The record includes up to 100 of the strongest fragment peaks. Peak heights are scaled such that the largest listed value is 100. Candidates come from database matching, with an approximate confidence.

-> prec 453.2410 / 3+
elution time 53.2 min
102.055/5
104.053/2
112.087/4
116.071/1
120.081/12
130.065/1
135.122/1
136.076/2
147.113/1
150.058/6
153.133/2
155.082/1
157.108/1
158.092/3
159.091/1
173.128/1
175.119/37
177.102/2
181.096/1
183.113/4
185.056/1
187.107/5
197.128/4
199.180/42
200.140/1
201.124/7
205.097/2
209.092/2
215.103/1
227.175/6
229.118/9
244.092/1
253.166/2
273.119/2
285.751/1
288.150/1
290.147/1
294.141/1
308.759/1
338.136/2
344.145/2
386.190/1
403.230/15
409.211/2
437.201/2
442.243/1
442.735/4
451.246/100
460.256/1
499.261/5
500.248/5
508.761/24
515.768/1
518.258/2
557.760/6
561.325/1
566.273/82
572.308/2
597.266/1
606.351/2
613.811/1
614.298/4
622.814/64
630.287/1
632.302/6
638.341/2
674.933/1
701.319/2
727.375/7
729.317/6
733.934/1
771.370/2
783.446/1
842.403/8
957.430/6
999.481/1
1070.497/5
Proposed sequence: LLDDLRNDLDR [0.99]
Mass error: +1.1 ppm
Protein: Cytoskeleton-associated protein 4 (CKAP4, Q07065)
Protein's organism: Homo sapiens
Measured neutral mass: 1356.701 Da
Explained peaks: immonium R-NH3 = 112.09 | y1-H2O = 157.11 | y1-NH3 = 158.09 | y1 = 175.12 | a2 = 199.18 | internal-LD-CO = 201.12 | b2 = 227.18 | internal-LD = 229.12 | y2-NH3 = 273.12 | y2 = 290.15 | internal-LDD = 344.15 | y6-NH3++ = 386.19 | y3 = 403.23 | y7-H2O++ = 442.24 | y7-NH3++ = 442.74 | y7++ = 451.25 | internal-DLRN = 499.26 | y4-H2O = 500.25 | y8++ = 508.76 | y4 = 518.26 | y9-NH3++ = 557.76 | y9++ = 566.27 | y10-H2O++ = 613.81 | y10++ = 622.81 | y5 = 632.30 | y6-NH3 = 771.37 | y8-NH3 = 999.48

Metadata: The sample analysed here came from Homo sapiens. Recorded for this sample: strain: HCA2-hTert; material: primary fibroblasts; genotype: ATG7 knockout; treatment: heavy SILAC labeling (13C6 Arg, 13C6 Lys); time: 2 days of labeling; medium: SILAC MEM with 15% dialyzed FBS; setting: confluent quiescent culture. For these spectra the fragmentation method was HCD.